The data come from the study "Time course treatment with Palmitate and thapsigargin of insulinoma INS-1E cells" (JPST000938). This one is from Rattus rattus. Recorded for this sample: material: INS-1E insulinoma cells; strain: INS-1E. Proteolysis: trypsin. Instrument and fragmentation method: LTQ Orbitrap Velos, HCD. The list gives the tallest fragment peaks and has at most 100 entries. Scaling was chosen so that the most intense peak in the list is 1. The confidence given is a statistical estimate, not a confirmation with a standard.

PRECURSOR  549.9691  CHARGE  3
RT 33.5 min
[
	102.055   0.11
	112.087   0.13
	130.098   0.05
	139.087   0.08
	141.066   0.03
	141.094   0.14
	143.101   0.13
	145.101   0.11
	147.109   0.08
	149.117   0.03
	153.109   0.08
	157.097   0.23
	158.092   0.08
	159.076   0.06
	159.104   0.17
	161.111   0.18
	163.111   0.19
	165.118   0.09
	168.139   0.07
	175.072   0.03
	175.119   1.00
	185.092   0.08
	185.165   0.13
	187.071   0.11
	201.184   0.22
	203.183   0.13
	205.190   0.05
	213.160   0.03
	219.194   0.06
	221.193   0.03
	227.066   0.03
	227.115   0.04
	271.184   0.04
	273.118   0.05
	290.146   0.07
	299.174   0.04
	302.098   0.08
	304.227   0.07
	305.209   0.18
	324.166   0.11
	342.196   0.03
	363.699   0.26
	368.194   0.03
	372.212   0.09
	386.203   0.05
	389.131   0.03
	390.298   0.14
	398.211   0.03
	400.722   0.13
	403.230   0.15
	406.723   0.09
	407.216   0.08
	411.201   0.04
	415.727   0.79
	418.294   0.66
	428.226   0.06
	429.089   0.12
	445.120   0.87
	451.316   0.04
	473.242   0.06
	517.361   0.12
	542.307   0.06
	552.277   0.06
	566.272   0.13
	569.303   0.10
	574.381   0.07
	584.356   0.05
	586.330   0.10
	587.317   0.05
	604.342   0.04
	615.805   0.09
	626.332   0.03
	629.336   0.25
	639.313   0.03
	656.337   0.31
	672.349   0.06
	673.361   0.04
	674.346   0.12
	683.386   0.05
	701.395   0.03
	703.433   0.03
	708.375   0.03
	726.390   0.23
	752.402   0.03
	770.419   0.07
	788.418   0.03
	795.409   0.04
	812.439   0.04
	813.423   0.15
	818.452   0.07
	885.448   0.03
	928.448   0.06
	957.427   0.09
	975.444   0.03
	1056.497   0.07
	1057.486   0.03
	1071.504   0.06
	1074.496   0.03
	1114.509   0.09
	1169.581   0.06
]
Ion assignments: 102.055: immonium E | 112.087: immonium R-NH3 | 157.097: int(VG) | 158.092: y1-NH3 | 159.076: int(GE-CO) | 175.119: y1 | 185.092: int(SP) | 187.071: int(GE) | 273.118: y2-NH3 | 290.146: y2 | 302.098: int(GED) | 305.209: intact tag | 363.699: y6-NH3(2+) | 372.212: y6(2+) | 386.203: y3-NH3 | 389.131: int(GEDS) | 390.298: a1 | 403.230: y3 | 406.723: y7-H2O(2+) | 407.216: y7-NH3(2+) | 415.727: y7(2+) | 418.294: b1 | 428.226: int(SPSR) | 473.242: y8(2+) | 517.361: b2 | 542.307: y4-NH3 | 566.272: y10(2+) | 569.303: int(PSRLD) | 574.381: b3 | 615.805: y11(2+) | 629.336: y5-NH3 | 703.433: b4 | 726.390: y6-NH3 | 812.439: y7-H2O | 813.423: y7-NH3 | 818.452: b5 | 928.448: y8-NH3 | 1056.497: y9-H2O | 1057.486: y9-NH3 | 1114.509: y10-NH3
Sequences that fit:
  [+304.2054]-IVGEDSPSRLDR [99%]
Modifications: an iTRAQ 8-plex tag on the N-terminus | Precursor error: -2.4 ppm | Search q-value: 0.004 | Source protein: Nuclear receptor co-repressor 2 (Ncor2, A0A0G2JU91) | Observed mass: 1646.885 Da | Residues the ladder does not order: P7-R9